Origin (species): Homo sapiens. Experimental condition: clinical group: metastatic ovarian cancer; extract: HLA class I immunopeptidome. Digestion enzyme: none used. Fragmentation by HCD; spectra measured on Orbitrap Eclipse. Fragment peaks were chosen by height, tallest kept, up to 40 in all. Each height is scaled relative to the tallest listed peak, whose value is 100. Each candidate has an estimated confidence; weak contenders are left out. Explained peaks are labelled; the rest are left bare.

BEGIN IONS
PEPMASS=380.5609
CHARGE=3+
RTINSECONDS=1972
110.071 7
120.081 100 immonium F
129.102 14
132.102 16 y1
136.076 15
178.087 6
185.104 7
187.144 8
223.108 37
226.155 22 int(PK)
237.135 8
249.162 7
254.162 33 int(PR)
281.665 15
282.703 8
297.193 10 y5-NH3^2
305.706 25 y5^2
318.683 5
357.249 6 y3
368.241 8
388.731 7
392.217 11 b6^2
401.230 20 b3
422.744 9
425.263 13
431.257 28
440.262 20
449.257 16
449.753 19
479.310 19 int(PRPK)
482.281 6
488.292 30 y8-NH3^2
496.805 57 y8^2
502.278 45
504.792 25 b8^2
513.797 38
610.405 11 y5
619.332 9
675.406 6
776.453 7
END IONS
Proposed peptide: FPREPRPKL, probability 99%
Molecular formula: C53H86N16O12
Calculated monoisotopic mass: 1138.6611 Da
Mass error: -0.2 ppm
Explained intensity: 51%
Cleavages seen: 5 of 8
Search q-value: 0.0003
From protein: mRNA decay activator protein ZFP36L2 (ZFP36L2, P47974)
Residues: 246-254
Protein's organism: Homo sapiens
Observed mass: 1138.661 Da